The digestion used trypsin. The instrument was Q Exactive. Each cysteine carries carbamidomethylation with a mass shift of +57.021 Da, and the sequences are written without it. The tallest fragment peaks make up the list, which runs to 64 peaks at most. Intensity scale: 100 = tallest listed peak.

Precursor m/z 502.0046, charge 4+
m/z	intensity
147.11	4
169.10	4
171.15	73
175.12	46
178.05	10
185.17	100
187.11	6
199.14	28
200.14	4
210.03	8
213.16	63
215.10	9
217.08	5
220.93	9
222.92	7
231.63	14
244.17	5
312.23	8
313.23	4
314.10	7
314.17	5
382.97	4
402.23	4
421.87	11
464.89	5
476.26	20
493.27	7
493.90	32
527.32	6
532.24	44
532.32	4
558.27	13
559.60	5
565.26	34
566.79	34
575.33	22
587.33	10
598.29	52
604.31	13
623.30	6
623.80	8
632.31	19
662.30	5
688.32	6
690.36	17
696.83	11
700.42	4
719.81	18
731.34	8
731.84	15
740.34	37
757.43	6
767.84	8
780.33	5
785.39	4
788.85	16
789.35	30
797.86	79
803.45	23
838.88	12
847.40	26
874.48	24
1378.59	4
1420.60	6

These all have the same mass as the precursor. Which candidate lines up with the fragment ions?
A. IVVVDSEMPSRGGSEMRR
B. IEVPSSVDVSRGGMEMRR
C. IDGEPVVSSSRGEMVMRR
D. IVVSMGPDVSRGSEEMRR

Option A.

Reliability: 99%
Fragment matches: 171.15 is VV-CO internal | 175.12 is y1 | 185.17 is a2 | 187.11 is VD-CO internal | 199.14 is VV internal | 213.16 is b2 | 215.10 is VD internal | 217.08 is SE internal | 231.63 is y3 2+ | 312.23 is b3 | 314.17 is VVD internal | 421.87 is y11 3+ | 464.89 is y12 3+ | 493.90 is y13 3+ | 532.24 is y14 3+ | 558.27 is y10-NH3 2+ | 565.26 is y15 3+ | 566.79 is y10 2+ | 598.29 is y16 3+ | 623.30 is y11-H2O 2+ | 623.80 is y11-NH3 2+ | 632.31 is y11 2+ | 688.32 is y12-NH3 2+ | 696.83 is y12 2+ | 731.34 is y13-H2O 2+ | 731.84 is y13-NH3 2+ | 740.34 is y13 2+ | 788.85 is y14-H2O 2+ | 789.35 is y14-NH3 2+ | 797.86 is y14 2+ | 838.88 is y15-NH3 2+ | 847.40 is y15 2+